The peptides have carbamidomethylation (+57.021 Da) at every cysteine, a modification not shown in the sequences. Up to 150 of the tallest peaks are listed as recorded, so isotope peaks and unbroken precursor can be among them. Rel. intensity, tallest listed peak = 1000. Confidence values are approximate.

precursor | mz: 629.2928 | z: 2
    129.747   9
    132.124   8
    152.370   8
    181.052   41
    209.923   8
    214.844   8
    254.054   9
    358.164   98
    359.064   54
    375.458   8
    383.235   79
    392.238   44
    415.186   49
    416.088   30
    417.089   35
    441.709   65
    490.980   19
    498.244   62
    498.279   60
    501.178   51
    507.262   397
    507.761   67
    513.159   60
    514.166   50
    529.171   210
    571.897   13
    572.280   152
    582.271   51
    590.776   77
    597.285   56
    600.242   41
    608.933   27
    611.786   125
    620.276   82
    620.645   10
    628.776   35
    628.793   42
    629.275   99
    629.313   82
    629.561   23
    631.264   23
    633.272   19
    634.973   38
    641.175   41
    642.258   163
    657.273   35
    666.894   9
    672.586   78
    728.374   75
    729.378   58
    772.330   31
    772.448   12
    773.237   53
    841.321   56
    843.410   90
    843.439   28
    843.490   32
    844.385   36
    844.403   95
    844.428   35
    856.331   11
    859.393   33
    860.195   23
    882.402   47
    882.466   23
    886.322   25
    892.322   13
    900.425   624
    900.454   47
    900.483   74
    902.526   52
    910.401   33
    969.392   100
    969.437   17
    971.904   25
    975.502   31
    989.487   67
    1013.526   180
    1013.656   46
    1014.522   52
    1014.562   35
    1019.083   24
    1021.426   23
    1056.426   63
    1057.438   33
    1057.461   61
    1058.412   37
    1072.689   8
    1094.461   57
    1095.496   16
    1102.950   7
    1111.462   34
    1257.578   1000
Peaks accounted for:
y5: 728.374
y6: 843.410
y7: 900.425
y8: 1013.526
y8++: 507.262
b3: 358.164
b4: 415.186
b6: 773.237
b7: 886.322
b9: 1111.462
y7-H2O: 882.402
y7-H2O++: 441.709
y8-H2O++: 498.244
b9-NH3: 1094.461
p-H2O++: 620.276
p: 1257.578
internal-GDY[+79.9663]: 416.088
internal-LGDY[+79.9663]: 529.171
internal-Y[+79.9663]LKP: 582.271
internal-DY[+79.9663]LK: 600.242
y8++ isotope: 507.761
y5 isotope: 729.378
y8 isotope: 1014.522
Best candidate: DELGDY[+79.9663]LKPK
Confidence in the match: very strong, 99%
PTMs: phosphorylation on Y6
Formula: C53H85N12O21P
Matched intensity: 54%
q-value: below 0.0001
Measured neutral mass: 1256.571 Da

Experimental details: Taxonomy: Homo sapiens. The sample: strain: HEK293T; material: cell lysate; extract: TiO2 phosphopeptide enrichment. The peptides come from proteins digested with trypsin.